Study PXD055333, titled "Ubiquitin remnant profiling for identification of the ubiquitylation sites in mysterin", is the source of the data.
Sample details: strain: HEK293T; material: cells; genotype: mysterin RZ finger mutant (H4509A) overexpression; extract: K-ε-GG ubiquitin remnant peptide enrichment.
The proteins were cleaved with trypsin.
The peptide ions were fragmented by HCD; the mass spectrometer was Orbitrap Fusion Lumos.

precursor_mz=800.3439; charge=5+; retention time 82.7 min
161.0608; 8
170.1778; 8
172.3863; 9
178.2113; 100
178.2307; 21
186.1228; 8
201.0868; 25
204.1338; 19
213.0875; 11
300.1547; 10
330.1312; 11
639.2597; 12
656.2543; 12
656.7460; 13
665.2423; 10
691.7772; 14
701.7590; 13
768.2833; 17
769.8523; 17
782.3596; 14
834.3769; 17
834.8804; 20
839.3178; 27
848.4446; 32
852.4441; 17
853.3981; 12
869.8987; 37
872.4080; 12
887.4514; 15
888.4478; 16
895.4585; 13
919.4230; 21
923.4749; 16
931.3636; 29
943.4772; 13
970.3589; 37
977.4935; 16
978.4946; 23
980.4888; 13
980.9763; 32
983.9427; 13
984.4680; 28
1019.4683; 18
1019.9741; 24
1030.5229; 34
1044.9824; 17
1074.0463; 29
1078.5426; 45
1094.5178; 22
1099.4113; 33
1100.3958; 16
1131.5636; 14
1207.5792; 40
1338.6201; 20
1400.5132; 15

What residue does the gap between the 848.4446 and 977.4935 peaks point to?
The gap comes to 129.0489. The residue that fits is glutamate (E), residue mass 129.0426.

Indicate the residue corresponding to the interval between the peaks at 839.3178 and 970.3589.
Gap: 131.0411 | Match: methionine (M) | Residue mass: 131.0405

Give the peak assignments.
186.1228 y2-H2O
201.0868 b2
204.1338 y2
300.1547 int(EVA)
330.1312 int(EEA)
656.2543 b12-H2O^2+
665.2423 b12^2+
768.2833 b7
769.8523 y13^2+
834.3769 y14^2+
834.8804 y14^2+ iso1
839.3178 b8
848.4446 y7
869.8987 y15^2+
919.4230 y16^2+
931.3636 b18^2+
970.3589 b9
977.4935 y8
983.9427 y17^2+
1019.4683 y18^2+
1019.9741 y18^2+ iso1
1078.5426 y9
1099.4113 b10
1207.5792 y10
1338.6201 y11
1400.5132 b13

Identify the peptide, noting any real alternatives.
AEDGHEEAMETEASTSGEVAEVAEEAMETESSEK[+114.0429]VGK
How sure: 99%

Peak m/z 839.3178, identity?
That peak, m/z 839.3178, is b8: the first 8 residues (AEDGHEEA), charge 1+.